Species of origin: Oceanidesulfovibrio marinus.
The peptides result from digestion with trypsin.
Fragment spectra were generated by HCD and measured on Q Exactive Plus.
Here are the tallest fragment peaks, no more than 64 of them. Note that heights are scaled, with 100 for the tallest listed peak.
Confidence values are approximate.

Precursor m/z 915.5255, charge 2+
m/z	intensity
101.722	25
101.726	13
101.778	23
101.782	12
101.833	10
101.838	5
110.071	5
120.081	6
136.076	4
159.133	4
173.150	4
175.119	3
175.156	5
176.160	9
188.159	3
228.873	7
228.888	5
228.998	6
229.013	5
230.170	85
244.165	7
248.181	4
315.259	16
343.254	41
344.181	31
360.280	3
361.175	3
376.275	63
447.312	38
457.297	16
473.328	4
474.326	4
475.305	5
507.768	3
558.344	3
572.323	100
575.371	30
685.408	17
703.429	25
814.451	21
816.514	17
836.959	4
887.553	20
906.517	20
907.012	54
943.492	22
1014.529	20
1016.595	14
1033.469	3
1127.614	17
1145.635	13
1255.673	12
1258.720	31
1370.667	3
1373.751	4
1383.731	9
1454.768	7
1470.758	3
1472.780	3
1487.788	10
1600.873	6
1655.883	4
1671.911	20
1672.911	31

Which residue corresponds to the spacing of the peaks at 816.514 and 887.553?
A residue mass of 71.037, that of alanine (A), matches the observed gap of 71.039.

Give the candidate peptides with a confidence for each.
[+229.1629]-LNDLEEALQQAK[+229.1629]
Match probability: 99%

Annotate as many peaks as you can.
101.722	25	n/a
101.726	13	n/a
101.778	23	n/a
101.782	12	n/a
101.833	10	n/a
101.838	5	n/a
110.071	5	n/a
120.081	6	n/a
136.076	4	n/a
159.133	4	n/a
173.150	4	n/a
175.119	3	n/a
175.156	5	n/a
176.160	9	n/a
188.159	3	n/a
228.873	7	n/a
228.888	5	n/a
228.998	6	n/a
229.013	5	n/a
230.170	85	cleaved tag
244.165	7	n/a
248.181	4	n/a
315.259	16	a1
343.254	41	b1
344.181	31	n/a
360.280	3	n/a
361.175	3	n/a
376.275	63	y1
447.312	38	y2
457.297	16	b2
473.328	4	n/a
474.326	4	n/a
475.305	5	n/a
507.768	3	n/a
558.344	3	y3-NH3
572.323	100	b3
575.371	30	y3
685.408	17	b4
703.429	25	y4
814.451	21	b5
816.514	17	y5
836.959	4	n/a
887.553	20	y6
906.517	20	parent-H2O++
907.012	54	parent-NH3++
943.492	22	b6
1014.529	20	b7
1016.595	14	y7
1033.469	3	n/a
1127.614	17	b8
1145.635	13	y8
1255.673	12	b9
1258.720	31	y9
1370.667	3	n/a
1373.751	4	y10
1383.731	9	b10
1454.768	7	b11
1470.758	3	y11-NH3
1472.780	3	n/a
1487.788	10	y11
1600.873	6	n/a
1655.883	4	n/a
1671.911	20	n/a
1672.911	31	n/a

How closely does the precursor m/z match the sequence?
From the calculated m/z, 915.5223, an error of +3.5 ppm follows.

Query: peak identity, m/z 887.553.
The ion y6 gives the peak at m/z 887.553; it corresponds to the last 6 residues (ALQQAK), charge 1+.

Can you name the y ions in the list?
y1, y2, y3, y4, y5, y6, y7, y8, y9, y10 and y11.